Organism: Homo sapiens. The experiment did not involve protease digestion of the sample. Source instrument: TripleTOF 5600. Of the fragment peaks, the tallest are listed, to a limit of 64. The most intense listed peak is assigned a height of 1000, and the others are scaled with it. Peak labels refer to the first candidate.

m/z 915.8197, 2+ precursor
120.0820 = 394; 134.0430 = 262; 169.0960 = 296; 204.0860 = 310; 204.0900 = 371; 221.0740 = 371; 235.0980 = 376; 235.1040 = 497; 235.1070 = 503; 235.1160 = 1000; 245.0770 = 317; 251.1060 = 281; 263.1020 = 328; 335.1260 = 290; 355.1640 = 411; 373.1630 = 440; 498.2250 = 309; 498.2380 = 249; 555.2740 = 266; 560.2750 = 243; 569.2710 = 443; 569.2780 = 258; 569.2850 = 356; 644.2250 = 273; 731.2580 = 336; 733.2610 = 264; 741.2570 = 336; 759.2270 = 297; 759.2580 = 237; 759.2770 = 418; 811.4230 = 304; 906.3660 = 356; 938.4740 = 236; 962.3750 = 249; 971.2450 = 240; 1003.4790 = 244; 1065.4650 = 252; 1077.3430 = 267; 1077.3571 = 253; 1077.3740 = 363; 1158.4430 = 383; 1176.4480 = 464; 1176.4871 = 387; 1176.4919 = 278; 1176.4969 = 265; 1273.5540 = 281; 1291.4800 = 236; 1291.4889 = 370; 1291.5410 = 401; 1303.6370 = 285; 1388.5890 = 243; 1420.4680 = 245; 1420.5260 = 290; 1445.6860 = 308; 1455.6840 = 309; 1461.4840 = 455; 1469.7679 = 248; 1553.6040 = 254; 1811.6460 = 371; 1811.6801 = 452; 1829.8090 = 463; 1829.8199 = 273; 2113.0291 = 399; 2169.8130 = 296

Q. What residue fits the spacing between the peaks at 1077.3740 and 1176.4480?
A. Difference 99.0740, in line with valine (V) (residue mass 99.0684).

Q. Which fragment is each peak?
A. 134.04 = y(1) | 221.07 = y(2) | 263.10 = b(2) | 759.26 = b(6) | 1077.37 = b(9) | 1176.45 = b(10) | 1291.49 = b(11) | 1420.53 = b(12) | 741.26 = b(6)-H2O | 1158.44 = b(10)-H2O | 235.11 = a(2) | 731.26 = a(6) | 120.08 = F immonium

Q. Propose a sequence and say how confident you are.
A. DFEDDHFGNVDECSSD [0.98]

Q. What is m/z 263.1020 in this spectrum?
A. Ion: b(2). m/z: 263.1020. Corresponds to the first 2 residues (DF), charge 1+.